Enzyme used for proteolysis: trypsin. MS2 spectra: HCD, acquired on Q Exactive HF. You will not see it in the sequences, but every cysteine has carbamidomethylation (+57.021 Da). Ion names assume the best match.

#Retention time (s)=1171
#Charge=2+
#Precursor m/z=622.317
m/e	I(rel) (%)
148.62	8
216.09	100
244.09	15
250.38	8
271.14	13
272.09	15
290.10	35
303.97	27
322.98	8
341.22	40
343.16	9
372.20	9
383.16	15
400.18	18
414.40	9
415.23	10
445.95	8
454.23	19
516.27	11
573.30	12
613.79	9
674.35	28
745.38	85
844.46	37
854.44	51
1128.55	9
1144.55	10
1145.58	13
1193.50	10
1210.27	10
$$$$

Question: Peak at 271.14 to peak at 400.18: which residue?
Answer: They sit 129.04 apart, and that matches glutamate (E) (residue mass 129.04).

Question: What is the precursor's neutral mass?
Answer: 1242.619 Da = 2 × (m/z − 1.00728).

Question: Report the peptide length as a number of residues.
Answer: It contains 13 residues.

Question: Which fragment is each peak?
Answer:
b(3): 271.14
int NEV: 343.16
b(4)-NH3: 383.16
b(4): 400.18
y(4): 415.23
y(5): 516.27
y(6): 573.30
y(7): 674.35
y(8): 745.38
y(9): 844.46
y(12): 1144.55

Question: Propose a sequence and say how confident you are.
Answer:
- VGNEVATGTGPNK	0.99

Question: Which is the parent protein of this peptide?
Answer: Double-stranded RNA-binding protein Staufen homolog 2 (STAU2, A0A3Q1M011), residues 392 to 404.

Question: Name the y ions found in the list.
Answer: y4, y5, y6, y7, y8, y9 and y12.

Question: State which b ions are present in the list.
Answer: b3 and b4.